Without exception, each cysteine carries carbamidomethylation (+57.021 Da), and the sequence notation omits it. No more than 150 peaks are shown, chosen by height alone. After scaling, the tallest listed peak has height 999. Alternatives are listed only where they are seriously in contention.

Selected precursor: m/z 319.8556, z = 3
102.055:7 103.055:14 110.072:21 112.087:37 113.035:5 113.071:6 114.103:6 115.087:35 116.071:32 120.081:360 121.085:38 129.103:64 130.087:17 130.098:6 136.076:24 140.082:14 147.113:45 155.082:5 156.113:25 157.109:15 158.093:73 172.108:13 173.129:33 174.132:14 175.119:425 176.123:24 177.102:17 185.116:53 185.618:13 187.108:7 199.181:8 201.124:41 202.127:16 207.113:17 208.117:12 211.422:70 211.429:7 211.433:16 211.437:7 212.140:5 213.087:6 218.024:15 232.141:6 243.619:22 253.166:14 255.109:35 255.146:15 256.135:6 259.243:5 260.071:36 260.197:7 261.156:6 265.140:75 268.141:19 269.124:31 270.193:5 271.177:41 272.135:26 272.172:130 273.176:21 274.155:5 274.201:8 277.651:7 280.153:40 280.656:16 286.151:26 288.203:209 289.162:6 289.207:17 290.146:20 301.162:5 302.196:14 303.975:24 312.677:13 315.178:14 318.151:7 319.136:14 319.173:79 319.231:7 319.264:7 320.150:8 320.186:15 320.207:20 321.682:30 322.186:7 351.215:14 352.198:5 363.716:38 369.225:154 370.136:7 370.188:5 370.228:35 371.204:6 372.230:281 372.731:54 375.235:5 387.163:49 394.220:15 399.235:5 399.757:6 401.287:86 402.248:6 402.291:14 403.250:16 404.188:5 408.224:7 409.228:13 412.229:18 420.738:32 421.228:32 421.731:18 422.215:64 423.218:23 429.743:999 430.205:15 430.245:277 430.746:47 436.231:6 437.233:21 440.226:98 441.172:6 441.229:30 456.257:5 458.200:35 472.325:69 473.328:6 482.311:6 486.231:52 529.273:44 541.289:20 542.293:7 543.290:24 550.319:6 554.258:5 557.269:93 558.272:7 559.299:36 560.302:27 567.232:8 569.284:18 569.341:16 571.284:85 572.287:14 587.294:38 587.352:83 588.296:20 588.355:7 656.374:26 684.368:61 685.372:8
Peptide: ERAEALIR, fair, 70% or KENNALLR, speculative, 10%
More than one sequence is compatible with the scan.
Identified fragments under the best match:
| m/z | ion |
|---|---|
| 175.119 | y1 |
| 288.203 | y2 |
| 401.287 | y3 |
| 472.325 | y4 |
| 286.151 | b2 |
| 486.231 | b4 |
| 243.619 | b4++ |
| 557.269 | b5 |
| 157.109 | y1-H2O |
| 158.093 | y1-NH3 |
| 270.193 | y2-H2O |
| 271.177 | y2-NH3 |
| 268.141 | b2-H2O |
| 269.124 | b2-NH3 |
| 102.055 | a1 |
| 529.273 | a5 |
| 112.087 | Imm-R-NH3 |
| 176.123 | y1 M+1 |
| 289.207 | y2 M+1 |
| 402.291 | y3 M+1 |
| 473.328 | y4 M+1 |
| 558.272 | b5 M+1 |

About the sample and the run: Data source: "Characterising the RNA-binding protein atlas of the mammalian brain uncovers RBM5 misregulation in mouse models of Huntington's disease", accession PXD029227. Sample from Mus musculus. Sample details: material: brain hemisphere dissociated cells; genotype: wild type (R6/2 littermate); treatment: UV cross-linked (254 nm); extract: oligo(dT) pull-down of RNA-bound peptides; method: Q Exactive HF, C18 nanoLC, DDA. Protein cleavage by trypsin. Fragmentation type: HCD.